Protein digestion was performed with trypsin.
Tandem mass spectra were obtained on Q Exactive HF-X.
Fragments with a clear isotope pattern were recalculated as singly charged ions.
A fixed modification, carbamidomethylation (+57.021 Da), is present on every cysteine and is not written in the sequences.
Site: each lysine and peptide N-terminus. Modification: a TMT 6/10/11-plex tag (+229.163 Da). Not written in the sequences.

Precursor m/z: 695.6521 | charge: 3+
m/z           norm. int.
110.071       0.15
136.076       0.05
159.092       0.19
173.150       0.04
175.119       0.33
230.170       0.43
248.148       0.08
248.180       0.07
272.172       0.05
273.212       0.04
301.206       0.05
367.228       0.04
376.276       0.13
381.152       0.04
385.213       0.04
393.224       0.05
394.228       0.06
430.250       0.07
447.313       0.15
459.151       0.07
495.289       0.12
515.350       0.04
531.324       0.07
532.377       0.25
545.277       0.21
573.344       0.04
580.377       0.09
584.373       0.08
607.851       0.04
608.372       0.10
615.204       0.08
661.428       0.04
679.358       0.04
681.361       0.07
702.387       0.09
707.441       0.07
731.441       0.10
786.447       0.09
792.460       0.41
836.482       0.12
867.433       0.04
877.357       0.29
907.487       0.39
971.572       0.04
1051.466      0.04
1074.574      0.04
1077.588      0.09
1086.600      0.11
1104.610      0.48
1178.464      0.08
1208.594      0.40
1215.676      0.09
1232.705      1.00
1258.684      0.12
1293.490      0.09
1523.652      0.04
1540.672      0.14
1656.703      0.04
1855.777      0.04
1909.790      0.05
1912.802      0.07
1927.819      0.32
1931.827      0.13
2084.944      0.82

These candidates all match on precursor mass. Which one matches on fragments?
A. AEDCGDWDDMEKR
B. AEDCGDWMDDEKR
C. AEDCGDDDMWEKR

Chosen: A (AEDCGDWDDMEKR). b and y ion matches: 12 for A, 9 for B and 9 for C.

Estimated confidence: 99%
Ion assignments: 2084.944: precursor; 230.170: cleaved tag; 792.460: y4; 1208.594: y7; 907.487: y5; 175.119: y1; 877.357: b6; 532.377: y2; 545.277: b3; 159.092: imm W; 1540.672: y10; 1293.490: b9; 1178.464: b8; 430.250: b2; 301.206: b1; 273.212: a1; 1523.652: y10-17; 515.350: y2-17